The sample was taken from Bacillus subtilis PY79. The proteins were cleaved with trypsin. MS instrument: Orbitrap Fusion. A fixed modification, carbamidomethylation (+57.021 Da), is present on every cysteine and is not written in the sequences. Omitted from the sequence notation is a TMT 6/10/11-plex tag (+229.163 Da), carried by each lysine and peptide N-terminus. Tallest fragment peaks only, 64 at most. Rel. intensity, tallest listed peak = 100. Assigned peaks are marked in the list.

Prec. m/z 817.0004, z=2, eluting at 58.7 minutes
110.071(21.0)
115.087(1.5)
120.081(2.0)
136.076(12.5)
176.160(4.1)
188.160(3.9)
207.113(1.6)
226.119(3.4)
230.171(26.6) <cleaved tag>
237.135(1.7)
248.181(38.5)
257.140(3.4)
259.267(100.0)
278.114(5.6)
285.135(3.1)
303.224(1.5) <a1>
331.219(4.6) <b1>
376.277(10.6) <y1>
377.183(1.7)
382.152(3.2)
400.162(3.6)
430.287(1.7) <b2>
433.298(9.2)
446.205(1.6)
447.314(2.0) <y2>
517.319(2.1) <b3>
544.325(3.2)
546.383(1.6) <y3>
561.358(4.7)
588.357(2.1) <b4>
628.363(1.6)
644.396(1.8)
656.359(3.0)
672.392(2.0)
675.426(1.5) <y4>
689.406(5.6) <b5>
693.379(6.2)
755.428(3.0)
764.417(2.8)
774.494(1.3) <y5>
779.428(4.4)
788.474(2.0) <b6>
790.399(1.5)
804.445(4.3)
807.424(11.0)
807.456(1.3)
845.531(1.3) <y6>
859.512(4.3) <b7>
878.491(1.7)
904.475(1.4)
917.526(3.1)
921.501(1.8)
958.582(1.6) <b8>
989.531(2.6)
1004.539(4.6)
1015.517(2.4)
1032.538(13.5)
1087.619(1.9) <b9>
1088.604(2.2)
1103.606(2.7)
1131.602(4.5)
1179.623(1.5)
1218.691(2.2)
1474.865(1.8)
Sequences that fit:
1) TVSATVAVEVAK (90%)
Modifications: only the fixed ones
Precursor error: -0.1 ppm
Backbone bonds with an ion: 11 of 11
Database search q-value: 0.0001
Organism: Bacillus subtilis
Precursor neutral mass: 1631.986 Da
Order taken from the database: none